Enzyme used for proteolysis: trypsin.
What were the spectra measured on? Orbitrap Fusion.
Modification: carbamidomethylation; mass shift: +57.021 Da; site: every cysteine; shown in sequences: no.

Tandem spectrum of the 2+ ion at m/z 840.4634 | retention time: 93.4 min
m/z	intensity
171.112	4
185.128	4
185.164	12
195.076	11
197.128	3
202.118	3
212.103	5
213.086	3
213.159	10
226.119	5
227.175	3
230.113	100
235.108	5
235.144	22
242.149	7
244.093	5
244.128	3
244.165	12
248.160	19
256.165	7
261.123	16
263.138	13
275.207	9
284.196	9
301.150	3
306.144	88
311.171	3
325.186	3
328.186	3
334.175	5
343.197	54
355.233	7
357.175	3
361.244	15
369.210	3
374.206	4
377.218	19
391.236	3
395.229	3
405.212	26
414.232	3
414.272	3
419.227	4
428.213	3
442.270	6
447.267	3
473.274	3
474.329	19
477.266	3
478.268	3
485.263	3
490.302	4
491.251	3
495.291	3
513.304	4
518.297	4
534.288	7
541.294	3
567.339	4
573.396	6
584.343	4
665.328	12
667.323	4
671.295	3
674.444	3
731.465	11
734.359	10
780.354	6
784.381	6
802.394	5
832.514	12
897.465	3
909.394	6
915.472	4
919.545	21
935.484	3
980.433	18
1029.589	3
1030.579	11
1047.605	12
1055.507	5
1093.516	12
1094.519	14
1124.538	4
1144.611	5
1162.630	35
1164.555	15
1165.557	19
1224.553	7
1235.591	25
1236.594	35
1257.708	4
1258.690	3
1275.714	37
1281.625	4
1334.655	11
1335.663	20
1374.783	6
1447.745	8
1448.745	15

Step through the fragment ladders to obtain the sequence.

A neutral mass of 1678.912 Da follows from the precursor at m/z 840.4634 with charge 2+.

In the y series, reading runs from the C-terminus and begins at water plus a proton (19.018):
y2 248.160: +229.142 = a gap, perhaps K + T
y3 361.244: +113.084 = L/I
y4 474.329: +113.085 = L/I
y5 573.396: +99.067 = V
y6 674.444: +101.048 = T
y7 731.465: +57.021 = G
y8 832.514: +101.049 = T
y9 919.545: +87.031 = S
y10 1047.605: +128.060 = Q
y11 1162.630: +115.025 = D
y12 1275.714: +113.084 = L/I
y13 1374.783: +99.069 = V
Last y -> MH+ (whole peptide): 305.14 = a gap that this step does not resolve

b ladder (N-terminus first), start = proton (1.007):
b ion 306.144: +305.137 = a gap that this step does not resolve
b ion 405.212: +99.068 = V
b ion 518.297: +113.085 = L/I

These singly charged ions give only part of the sequence: [305.137]VLDQSTGTVLL[229.142]. Any L could be I.

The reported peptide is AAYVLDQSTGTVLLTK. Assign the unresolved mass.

- AAY: calculated 305.138, observed 305.137
- TK: calculated 229.143, observed 229.142
Calculated mass 1678.914 Da; observed 1678.912 Da.

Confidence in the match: high, 99%
Fragment assignments: {"b3": 306.144, "y12": 1275.714, "y11": 1162.630, "b4": 405.212, "y9": 919.545, "y4": 474.329, "a4": 377.218, "y2": 248.160, "y3": 361.244, "y8": 832.514, "y10": 1047.605, "y10-NH3": 1030.579, "y7": 731.465, "y13": 1374.783, "y5": 573.396, "internal AYV": 334.175, "y11-H2O": 1144.611, "a5": 490.302, "b5": 518.297, "y12-H2O": 1257.708, "internal LDQ": 357.175, "y6": 674.444, "y12-NH3": 1258.690, "y10-H2O": 1029.589, "internal VLD": 328.186, "internal YVLD": 491.251}
Likely co-fragmented peptide: TQLVAALAEDMGSDKK (2+, m/z 838.93): b2 230.113, y2 275.207, b3 343.197, y4 477.266, b5 513.304, y5 534.288, b6 584.343, y6 665.328, y7 780.354, y8 909.394, y9 980.433, y10 1093.516, y11 1164.555, y12 1235.591, y13 1334.655, y14 1447.745